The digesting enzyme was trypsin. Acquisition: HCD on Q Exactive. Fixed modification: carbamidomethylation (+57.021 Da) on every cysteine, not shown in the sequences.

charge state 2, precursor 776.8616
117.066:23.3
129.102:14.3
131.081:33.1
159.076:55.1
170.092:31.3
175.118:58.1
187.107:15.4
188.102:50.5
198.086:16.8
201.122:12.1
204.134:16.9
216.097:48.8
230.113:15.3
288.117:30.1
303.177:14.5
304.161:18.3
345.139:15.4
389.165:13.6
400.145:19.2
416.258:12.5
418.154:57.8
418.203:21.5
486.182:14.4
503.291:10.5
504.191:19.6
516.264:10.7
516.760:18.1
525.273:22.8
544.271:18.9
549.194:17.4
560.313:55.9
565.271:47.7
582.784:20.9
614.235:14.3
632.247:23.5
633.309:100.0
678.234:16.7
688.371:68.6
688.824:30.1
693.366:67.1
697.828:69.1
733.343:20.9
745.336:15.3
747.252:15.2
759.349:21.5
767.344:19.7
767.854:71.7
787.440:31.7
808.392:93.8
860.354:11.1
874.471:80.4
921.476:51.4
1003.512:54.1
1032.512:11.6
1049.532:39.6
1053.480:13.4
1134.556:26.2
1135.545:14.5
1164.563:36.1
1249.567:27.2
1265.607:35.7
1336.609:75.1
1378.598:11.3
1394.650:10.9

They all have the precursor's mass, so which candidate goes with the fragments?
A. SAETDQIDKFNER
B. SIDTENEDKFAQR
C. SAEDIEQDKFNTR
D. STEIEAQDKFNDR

Answer A: SAETDQIDKFNER.

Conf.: 0.99
Interpreted peaks:
m/z 131.08: a2
m/z 159.08: b2
m/z 175.12: y1
m/z 288.12: b3
m/z 304.16: y2
m/z 345.14: int. TDQ
m/z 389.17: b4
m/z 418.20: y3
m/z 486.18: b5-H2O
m/z 504.19: b5
m/z 516.26: y8-H2O++
m/z 516.76: y8-NH3++
m/z 525.27: y8++
m/z 565.27: y4
m/z 582.78: y9++
m/z 614.24: b6-H2O
m/z 632.25: b6
m/z 633.31: y10++
m/z 688.82: y11-H2O++
m/z 693.37: y5
m/z 697.83: y11++
m/z 733.34: y12++
m/z 745.34: b7
m/z 767.85: precursor-H2O++
m/z 808.39: y6
m/z 860.35: b8
m/z 921.48: y7
m/z 1032.51: y8-NH3
m/z 1049.53: y8
m/z 1164.56: y9
m/z 1249.57: b11
m/z 1265.61: y10
m/z 1378.60: b12
m/z 1394.65: y11